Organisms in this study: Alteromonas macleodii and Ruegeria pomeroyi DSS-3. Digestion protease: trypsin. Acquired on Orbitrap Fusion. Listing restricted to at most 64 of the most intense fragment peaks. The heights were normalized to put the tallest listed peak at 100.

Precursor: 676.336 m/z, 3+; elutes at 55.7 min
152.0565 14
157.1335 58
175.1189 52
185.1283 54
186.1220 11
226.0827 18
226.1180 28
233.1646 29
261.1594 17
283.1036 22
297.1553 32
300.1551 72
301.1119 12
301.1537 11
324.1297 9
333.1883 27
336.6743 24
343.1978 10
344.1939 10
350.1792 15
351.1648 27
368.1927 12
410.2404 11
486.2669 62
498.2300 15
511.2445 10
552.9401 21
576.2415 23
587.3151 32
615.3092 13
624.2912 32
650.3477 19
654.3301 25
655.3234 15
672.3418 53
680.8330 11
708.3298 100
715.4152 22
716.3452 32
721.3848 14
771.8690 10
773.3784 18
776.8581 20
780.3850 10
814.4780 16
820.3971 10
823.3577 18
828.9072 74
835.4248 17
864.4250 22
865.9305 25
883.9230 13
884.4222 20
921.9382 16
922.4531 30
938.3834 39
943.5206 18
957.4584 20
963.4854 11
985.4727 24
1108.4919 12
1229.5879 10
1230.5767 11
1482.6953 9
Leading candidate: IADAPQALPEHPDPERDR
Match probability: 0.99
Could also be: none close
Mods: none
Backbone bonds with an ion: 12 of 17
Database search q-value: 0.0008
Source protein: SURF1-like protein (SPO3072, Q5LNY1)
Assignments:
157.1335 a2
175.1189 y1
185.1283 b2
226.1180 internal PQ
297.1553 internal APQ
300.1551 b3
336.6743 y5++
368.1927 internal APQA
410.2404 internal PQAL
498.2300 internal DPER
511.2445 y8++
576.2415 internal PEHPD
624.2912 y10++
654.3301 y5-H2O
672.3418 y5
680.8330 y11++
716.3452 y12++
771.8690 y13-NH3++
780.3850 y13++
820.3971 y14-NH3++
828.9072 y14++
864.4250 y15++
884.4222 y7
921.9382 y16++
957.4584 y17++
Probably co-isolated: ALIGKDEGDSVEVKTPGGQK [z=3] - y5 486.2669, y6 587.3151, y8 814.4780, y9 943.5206